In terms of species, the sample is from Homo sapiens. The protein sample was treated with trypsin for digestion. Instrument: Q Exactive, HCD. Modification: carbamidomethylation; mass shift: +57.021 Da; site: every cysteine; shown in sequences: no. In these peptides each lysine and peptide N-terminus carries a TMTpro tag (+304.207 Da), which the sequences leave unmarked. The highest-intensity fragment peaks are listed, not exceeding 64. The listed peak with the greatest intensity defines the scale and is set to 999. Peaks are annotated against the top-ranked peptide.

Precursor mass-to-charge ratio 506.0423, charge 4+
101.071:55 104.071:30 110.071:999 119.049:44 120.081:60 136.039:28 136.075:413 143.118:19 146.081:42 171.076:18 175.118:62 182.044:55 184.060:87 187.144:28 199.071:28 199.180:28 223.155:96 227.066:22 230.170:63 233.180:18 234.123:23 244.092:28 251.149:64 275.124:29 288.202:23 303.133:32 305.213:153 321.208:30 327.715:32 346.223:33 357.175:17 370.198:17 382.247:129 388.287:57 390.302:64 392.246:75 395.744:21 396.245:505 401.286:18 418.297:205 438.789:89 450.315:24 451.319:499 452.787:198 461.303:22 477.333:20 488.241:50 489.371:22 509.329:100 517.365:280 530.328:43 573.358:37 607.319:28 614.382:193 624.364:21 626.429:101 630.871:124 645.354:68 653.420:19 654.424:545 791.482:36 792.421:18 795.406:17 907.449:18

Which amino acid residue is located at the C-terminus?
Lysine, K.

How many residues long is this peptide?
Number of residues: 11.

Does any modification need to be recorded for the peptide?
Yes, report oxidation on M9.

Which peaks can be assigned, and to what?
{"101.071": "Imm-Q", "110.071": "Imm-H", "136.075": "Imm-Y", "223.155": "internal-HI-CO", "244.092": "internal-QD", "251.149": "internal-HI", "275.124": "internal-HH", "305.213": "intact tag", "327.715": "b3²⁺", "357.175": "internal-LQD", "390.302": "a1", "396.245": "b4²⁺", "418.297": "b1", "451.319": "y1", "452.787": "b5²⁺", "489.371": "a2", "509.329": "b6²⁺", "517.365": "b2", "573.358": "b7²⁺", "607.319": "y7-NH3²⁺", "614.382": "y2", "626.429": "a3", "630.871": "b8²⁺", "654.424": "b3", "791.482": "b4"}

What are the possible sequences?
LVHHILQDM(+15.99)YK
How sure: 0.99
Other candidates: none found

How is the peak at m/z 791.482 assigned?
mz=791.482; ion=b4; description=the first 4 residues (LVHH), charge 1+

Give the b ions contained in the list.
b1, b2, b3, b4, b5, b6, b7 and b8.

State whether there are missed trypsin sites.
Zero missed sites.

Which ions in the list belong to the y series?
y1 and y2.